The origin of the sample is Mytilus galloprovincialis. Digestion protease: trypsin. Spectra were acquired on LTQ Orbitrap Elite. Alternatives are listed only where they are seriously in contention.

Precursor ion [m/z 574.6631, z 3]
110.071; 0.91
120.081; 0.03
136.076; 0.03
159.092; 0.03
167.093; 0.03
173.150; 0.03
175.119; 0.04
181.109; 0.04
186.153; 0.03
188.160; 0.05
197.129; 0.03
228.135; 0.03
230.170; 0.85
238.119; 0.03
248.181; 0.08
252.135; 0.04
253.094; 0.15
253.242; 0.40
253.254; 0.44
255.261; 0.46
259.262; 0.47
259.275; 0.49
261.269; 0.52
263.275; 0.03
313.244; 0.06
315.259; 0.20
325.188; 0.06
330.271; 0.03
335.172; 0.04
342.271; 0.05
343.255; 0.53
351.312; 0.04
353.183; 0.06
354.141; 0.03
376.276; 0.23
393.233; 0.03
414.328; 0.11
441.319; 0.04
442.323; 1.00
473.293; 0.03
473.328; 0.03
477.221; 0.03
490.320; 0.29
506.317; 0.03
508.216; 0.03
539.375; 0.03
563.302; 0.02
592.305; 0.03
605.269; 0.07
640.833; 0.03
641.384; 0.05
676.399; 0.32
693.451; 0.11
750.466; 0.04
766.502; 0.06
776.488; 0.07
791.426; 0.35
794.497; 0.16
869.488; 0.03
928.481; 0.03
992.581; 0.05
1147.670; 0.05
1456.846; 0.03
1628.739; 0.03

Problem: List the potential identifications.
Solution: [TMT6plex]-IVPPGTHDWNK[TMT6plex] 0.99

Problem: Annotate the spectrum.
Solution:
m/z 110.071: immonium H
m/z 159.092: immonium W
m/z 197.129: internal VP
m/z 230.170: whole tag
m/z 252.135: internal PPG
m/z 253.094: internal HD
m/z 315.259: a1
m/z 343.255: b1
m/z 353.183: internal PPGT
m/z 354.141: internal THD
m/z 376.276: y1
m/z 414.328: a2
m/z 442.323: b2
m/z 473.293: y2-17
m/z 490.320: y2
m/z 508.216: internal PGTHD
m/z 539.375: b3
m/z 592.305: y8(2+)
m/z 605.269: internal PPGTHD
m/z 640.833: y9(2+)
m/z 676.399: y3
m/z 693.451: b5
m/z 766.502: a6
m/z 776.488: b6-18
m/z 791.426: y4
m/z 794.497: b6
m/z 928.481: y5

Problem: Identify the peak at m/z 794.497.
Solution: What appears at m/z 794.497 is b6, namely the first 6 residues (IVPPGT), charge 1+.

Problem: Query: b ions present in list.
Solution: b1, b2, b3, b5 and b6.

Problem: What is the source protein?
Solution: Ubiquinone biosynthesis O-methyltransferase, mitochondrial (MGAL_10B026413, A0A8B6CP59), residues 244 to 254.